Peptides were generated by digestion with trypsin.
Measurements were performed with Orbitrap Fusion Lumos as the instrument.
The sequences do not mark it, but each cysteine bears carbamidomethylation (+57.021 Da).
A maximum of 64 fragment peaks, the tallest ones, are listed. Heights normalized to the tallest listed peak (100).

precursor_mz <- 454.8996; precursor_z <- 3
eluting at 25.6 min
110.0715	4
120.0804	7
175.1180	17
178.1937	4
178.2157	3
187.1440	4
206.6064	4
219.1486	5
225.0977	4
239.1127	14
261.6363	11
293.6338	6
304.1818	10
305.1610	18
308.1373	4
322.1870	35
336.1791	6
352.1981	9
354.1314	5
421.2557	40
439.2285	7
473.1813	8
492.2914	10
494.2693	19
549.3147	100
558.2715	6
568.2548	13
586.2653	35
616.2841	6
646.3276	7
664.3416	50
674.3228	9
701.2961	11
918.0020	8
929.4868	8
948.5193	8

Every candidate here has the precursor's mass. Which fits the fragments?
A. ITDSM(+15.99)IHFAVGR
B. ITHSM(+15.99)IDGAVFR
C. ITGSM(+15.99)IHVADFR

The answer is B, ITHSM(+15.99)IDGAVFR.

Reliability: very high
Matched peaks: imm. H (110.0715), imm. F (120.0804), y1 (175.1180), a2 (187.1440), int. HS (225.0977), int. TH (239.1127), b5++ (293.6338), y2-NH3 (305.1610), y2 (322.1870), b3 (352.1981), y3 (421.2557), b4 (439.2285), int. THSM(+15.99) (473.1813), y4 (492.2914), y5 (549.3147), a5 (558.2715), b5-H2O (568.2548), b5 (586.2653), y6-H2O (646.3276), y6 (664.3416)